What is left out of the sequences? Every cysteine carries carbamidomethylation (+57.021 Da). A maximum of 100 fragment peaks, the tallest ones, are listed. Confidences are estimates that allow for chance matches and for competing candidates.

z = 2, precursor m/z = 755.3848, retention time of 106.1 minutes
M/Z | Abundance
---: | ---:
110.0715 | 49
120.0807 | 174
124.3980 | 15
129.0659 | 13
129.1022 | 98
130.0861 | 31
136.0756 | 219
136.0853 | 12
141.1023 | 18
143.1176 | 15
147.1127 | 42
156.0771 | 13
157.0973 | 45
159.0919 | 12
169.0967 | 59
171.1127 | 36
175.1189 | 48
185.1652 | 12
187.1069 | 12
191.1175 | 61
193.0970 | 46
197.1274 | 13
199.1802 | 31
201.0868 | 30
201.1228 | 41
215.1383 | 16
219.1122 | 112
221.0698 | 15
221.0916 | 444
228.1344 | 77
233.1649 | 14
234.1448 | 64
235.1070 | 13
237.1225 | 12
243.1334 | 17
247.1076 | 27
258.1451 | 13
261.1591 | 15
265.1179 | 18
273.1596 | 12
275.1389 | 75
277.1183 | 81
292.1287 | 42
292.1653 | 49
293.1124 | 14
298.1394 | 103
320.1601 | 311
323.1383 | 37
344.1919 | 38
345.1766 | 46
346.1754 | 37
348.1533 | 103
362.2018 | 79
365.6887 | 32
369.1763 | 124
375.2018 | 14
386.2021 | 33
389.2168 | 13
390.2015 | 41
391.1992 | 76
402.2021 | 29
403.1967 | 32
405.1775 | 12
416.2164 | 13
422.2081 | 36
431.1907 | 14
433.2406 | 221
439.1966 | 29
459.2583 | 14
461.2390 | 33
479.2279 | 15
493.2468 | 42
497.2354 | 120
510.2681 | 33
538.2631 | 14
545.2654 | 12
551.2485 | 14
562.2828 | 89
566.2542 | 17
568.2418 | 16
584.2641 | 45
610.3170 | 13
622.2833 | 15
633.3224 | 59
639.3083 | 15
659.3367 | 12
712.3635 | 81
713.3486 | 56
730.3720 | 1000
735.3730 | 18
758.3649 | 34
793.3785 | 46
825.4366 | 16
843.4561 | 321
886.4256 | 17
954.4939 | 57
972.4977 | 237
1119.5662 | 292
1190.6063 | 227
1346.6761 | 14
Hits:
1. YGVAFELPAEAQSK | 0.99
Elemental formula: C69H104N16O22
Theoretical neutral mass: 1508.7511 Da
Backbone bonds with an ion: 12 of 13
From protein: Pyruvate dehydrogenase E1 component subunit beta, mitochondrial (Pdhb, Q9D051)
Organism: Mus musculus
Precursor neutral mass: 1508.755 Da
Interpreted peaks: 120.0807 -> imm(F), 129.1022 -> y1-18, 130.0861 -> y1-17, 136.0756 -> imm(Y), 141.1023 -> int. PA-28, 143.1176 -> int. VA-28, 147.1127 -> y1, 157.0973 -> int. GV, 169.0967 -> int. PA, 171.1127 -> int. VA, 191.1175 -> int. AF-28, 193.0970 -> a2, 201.0868 -> int. AE, 215.1383 -> int. EL-28, 219.1122 -> int. AF, 221.0916 -> b2, 228.1344 -> int. GVA, 234.1448 -> y2, 243.1334 -> int. EL, 277.1183 -> int. FE, 292.1653 -> a3, 298.1394 -> int. PAE, 320.1601 -> b3, 344.1919 -> y3-18, 345.1766 -> y3-17, 348.1533 -> int. AFE, 362.2018 -> y3, 365.6887 -> y7^2, 369.1763 -> int. PAEA, 375.2018 -> int. GVAF, 390.2015 -> int. FEL, 391.1992 -> b4, 416.2164 -> y4-17, 433.2406 -> y4, 461.2390 -> int. AFEL, 497.2354 -> int. PAEAQ, 510.2681 -> a5, 538.2631 -> b5, 562.2828 -> y5, 584.2641 -> int. PAEAQS, 633.3224 -> y6, 712.3635 -> y7-18, 713.3486 -> y7-17, 730.3720 -> y7, 843.4561 -> y8, 954.4939 -> y9-18, 972.4977 -> y9, 1119.5662 -> y10, 1190.6063 -> y11

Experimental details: Sampled organism(s): Mus musculus. Conditions of this sample: genotype: wild type. Digestion: trypsin. Mass spectrometer Q Exactive Plus, fragmentation HCD.